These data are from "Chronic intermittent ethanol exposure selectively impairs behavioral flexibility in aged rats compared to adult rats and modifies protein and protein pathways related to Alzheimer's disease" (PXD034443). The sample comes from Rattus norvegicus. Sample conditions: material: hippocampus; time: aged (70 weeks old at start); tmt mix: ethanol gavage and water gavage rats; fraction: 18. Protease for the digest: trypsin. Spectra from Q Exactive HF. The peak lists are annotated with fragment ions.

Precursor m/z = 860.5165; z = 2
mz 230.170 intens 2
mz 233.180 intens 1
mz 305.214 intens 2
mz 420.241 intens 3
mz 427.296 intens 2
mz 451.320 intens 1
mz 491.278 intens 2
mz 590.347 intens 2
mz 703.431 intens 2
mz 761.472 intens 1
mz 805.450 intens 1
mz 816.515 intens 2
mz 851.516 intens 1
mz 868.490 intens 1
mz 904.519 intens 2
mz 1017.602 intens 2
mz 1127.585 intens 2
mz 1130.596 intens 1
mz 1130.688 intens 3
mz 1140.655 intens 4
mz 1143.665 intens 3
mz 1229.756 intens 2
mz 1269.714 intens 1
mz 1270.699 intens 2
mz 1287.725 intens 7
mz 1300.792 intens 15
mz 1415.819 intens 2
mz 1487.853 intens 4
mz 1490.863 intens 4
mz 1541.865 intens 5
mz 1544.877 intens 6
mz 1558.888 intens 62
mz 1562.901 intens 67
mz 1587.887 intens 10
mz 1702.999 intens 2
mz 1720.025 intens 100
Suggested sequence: none found
Observed mass: 1719.018 Da